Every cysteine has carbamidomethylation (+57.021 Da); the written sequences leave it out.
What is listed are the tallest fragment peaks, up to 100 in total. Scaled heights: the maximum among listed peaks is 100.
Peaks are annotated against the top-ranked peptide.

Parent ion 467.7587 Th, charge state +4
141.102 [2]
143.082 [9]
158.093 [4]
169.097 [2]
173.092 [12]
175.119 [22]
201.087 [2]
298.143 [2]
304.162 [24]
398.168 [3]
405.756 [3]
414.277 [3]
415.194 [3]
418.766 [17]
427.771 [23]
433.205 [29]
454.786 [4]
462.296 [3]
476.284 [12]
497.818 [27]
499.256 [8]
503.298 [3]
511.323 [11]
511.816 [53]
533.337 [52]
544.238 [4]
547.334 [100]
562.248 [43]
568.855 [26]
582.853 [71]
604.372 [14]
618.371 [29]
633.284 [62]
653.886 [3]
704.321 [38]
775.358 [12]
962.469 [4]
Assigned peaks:
ion	m/z
y_1+ +R	175.12
y_2+ +E	304.16
y_3+ +E	433.21
y_4+ +E	562.25
y_5+ +A	633.28
y_6+ +A	704.32
y_7+ +A	775.36
b_8++	427.77
b_10++ +PA	511.82
b_11++ +A	547.33
b_12++ +A	582.85
b_13++ +A	618.37
b_14++ +A	653.89
y_1-NH3+	158.09
y_3-H2O+	415.19
y_4-H2O+	544.24
b_8-H2O++	418.77
b_10-NH3++	503.30
internal PA-CO	141.10
internal AA	143.08
internal PA	169.10
internal AT	173.09
internal AE	201.09
Likeliest peptide: AKRRAVATPAAAAAEEER, 0.99
Molecular formula: C77H134N28O26; Monoisotopic mass: 1867.0024 Da; Cleavages seen: 9 of 17; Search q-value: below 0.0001; Source protein: Large neutral amino acids transporter small subunit 1 (Slc7a5, Q9Z127); Position in protein: 6-23; Protein's organism: Mus musculus; Stretches of unproven order: A1-T8, P9-A10

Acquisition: Proteolytic digestion was not part of the sample preparation. Data acquired on Q Exactive.